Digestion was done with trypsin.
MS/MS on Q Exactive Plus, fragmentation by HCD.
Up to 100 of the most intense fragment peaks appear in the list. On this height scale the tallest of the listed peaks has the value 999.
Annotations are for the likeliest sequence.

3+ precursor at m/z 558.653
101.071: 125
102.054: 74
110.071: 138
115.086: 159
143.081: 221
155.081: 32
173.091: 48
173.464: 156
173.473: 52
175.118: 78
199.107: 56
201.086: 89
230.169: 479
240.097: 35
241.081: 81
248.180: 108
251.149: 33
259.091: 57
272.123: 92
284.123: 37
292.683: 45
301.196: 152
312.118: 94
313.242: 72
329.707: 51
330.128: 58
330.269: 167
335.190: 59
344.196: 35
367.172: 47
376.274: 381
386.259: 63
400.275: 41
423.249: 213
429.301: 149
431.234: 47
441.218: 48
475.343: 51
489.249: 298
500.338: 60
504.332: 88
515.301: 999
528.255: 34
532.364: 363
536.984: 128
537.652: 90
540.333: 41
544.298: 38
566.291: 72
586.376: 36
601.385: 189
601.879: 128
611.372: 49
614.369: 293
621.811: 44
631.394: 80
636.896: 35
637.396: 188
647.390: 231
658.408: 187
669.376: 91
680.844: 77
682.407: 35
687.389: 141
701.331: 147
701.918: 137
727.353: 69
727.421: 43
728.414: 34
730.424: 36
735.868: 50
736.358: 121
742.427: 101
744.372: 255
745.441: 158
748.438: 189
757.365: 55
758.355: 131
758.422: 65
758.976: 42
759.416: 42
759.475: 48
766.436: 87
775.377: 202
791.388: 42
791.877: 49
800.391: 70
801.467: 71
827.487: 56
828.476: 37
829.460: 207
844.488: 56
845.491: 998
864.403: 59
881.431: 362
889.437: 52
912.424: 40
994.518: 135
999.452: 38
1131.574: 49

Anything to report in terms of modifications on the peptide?
Yes. On the peptide: a TMT 6/10/11-plex tag on K6 and a TMT 6/10/11-plex tag on K12.

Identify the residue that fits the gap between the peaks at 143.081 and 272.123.
The gap is 129.042, which matches glutamate (E), residue mass 129.043.

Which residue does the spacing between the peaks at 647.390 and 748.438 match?
Difference 101.048, in line with threonine (T) (residue mass 101.048).

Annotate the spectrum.
376.274 = y1, 475.343 = y2, 532.364 = y3, 647.390 = y4, 748.438 = y5, 845.491 = y6, 423.249 = y6(2+), 601.879 = y7(2+), 637.396 = y8(2+), 701.918 = y9(2+), 766.436 = y10(2+), 143.081 = b2, 272.123 = b3, 829.460 = b6, 730.424 = y5-H2O, 827.487 = y6-H2O, 115.086 = a2, 801.467 = a6, 312.118 = int(AEE-H2O), 330.128 = int(AEE), 687.389 = int(EEAK[TMT6plex]), 102.054 = imm(E), 230.169 = tag ion

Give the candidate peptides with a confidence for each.
1. AAEEAK[TMT6plex]PTDGVK[TMT6plex] (99%)

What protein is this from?
AMP-activated protein kinase glycogen-binding domain-containing protein (CTHT_0046280, G0S9L1, Chaetomium thermophilum), residues 471 to 482.